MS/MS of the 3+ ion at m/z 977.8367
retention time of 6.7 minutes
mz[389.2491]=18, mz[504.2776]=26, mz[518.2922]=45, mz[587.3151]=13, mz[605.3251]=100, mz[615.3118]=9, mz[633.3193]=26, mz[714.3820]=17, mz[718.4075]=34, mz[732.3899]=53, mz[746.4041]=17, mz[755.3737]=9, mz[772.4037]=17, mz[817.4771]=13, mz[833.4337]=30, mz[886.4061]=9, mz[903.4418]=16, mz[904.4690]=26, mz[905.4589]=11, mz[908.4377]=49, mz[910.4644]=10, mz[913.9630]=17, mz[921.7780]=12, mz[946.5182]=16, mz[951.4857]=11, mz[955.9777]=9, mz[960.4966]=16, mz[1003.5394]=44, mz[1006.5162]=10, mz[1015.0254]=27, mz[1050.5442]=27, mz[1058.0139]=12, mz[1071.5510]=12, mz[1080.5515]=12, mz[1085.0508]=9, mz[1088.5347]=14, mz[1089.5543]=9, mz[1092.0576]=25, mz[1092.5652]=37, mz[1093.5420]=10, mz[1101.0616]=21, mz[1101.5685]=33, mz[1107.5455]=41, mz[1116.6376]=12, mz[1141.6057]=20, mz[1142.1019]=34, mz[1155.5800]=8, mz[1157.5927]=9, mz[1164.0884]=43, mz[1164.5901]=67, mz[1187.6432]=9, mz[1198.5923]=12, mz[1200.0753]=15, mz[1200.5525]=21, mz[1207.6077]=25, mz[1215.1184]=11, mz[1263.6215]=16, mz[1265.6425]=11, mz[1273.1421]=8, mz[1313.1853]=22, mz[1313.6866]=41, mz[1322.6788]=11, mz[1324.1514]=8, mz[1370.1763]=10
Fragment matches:
y3	389.2491
y4	518.2922
y5	605.3251
y6	718.4075
y7	817.4771
y8	946.5182
y9	1003.5394
y20++	1015.0254
y21++	1080.5515
b7	772.4037
b8	903.4418
y5-H2O	587.3151
y20-NH3++	1006.5162
y21-H2O++	1071.5510
b7-NH3	755.3737
Shortlist: {"VLNMTNVMGQTEGGALQAIGEVLSETLR": "probable"}
Modified residues: none | Formula: C123H211N35O43S2 | Mass error: +1.4 ppm | Cleavages seen: 9 of 27 | Measured neutral mass: 2930.488 Da

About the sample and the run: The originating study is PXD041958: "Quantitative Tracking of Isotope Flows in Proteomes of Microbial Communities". Sample conditions: organism: acid mine drainage microbial community; material: biofilm; time: time point 0; setting: laboratory bioreactor, 40 °C, aerobic. Enzyme used for proteolysis: trypsin. MS/MS on LTQ Orbitrap Velos, fragmentation by CID.